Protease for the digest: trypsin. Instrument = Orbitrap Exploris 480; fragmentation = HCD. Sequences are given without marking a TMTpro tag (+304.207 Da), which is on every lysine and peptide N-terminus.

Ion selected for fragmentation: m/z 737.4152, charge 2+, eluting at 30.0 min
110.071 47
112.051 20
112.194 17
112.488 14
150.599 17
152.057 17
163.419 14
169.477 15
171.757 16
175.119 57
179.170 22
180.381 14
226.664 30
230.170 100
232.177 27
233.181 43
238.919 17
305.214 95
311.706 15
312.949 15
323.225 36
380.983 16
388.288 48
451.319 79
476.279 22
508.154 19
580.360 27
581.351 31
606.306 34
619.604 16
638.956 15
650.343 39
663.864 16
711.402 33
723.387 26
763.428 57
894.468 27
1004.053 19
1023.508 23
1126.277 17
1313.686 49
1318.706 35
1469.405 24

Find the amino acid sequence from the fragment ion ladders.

In neutral form, the 2+ precursor at m/z 737.4152 has a mass of 1472.816 Da.

Beginning at water plus a proton (19.018), read the y ions from the C-terminus:
y1 451.319: +432.301 = K(+304.21)
y2 580.360: +129.041 = E
y3 711.402: +131.042 = M
Subtracting the last y ion from MH+: 762.42 = a gap that this step does not resolve

b ladder, starting at 1.007 for a proton, read from the N-terminus:
b2 476.279: +475.272 = possibly G + N, after taking off the terminal +304.21
b4 650.343: +174.064 = possibly A + C, or S + S
b5 763.428: +113.085 = L/I
b6 894.468: +131.040 = M
b7 1023.508: +129.040 = E
Interval from the last b ion to the full peptide (MH+ less H2O): 432.30 = K(+304.21)

Reading, N- to C-terminus: <gap 475.272><gap 174.064>LMEK (unresolved stretches are given as masses). Any L could be I.

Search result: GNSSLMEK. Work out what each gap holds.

(tmtpro)-GN accounts for the 475.272 gap (calc. 475.272).
SS accounts for the 174.064 gap (calc. 174.064).
Total: 1472.815 Da calculated, 1472.816 Da from the precursor.

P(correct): 98%
Ion assignments:
* 305.21 = cleaved tag
* 451.32 = y_1+
* 476.28 = b_2+
* 580.36 = y_2+
* 650.34 = b_4+
* 711.40 = y_3+
* 763.43 = b_5+
* 894.47 = b_6+
* 1023.51 = b_7+